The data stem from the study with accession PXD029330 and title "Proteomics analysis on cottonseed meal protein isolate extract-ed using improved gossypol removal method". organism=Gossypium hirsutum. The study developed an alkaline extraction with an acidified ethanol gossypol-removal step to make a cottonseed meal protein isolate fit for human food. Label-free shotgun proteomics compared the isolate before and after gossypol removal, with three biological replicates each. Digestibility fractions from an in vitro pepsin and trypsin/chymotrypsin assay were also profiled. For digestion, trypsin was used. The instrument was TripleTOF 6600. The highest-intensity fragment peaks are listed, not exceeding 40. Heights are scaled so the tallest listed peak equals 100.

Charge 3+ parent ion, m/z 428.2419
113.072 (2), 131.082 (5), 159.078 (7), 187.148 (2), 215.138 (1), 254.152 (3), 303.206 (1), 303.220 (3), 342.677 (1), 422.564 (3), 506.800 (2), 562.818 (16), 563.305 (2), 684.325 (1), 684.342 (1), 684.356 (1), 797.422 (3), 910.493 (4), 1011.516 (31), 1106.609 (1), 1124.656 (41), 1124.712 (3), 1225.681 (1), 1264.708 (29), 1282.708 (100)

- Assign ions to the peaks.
  684.342 = y5; 342.677 = y5++; 797.422 = y6 +I; 910.493 = y7 +L; 1124.656 = y9 +LT; 562.818 = y9++; 1225.681 = y10 +T; 159.078 = b2 +GT; 254.152 = b3-H2O; 131.082 = a2; 422.564 = precursor-NH3+++; 1282.708 = precursor

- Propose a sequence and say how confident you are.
    GTLTLIHEDKR (confidence 99%)

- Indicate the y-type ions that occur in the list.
  y5, y6, y7, y9 and y10.

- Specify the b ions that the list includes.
  b2.

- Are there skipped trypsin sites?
  The count is 1, after K10.

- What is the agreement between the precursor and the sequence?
  The mass error is -0.2 ppm, as the calculated m/z is 428.2420.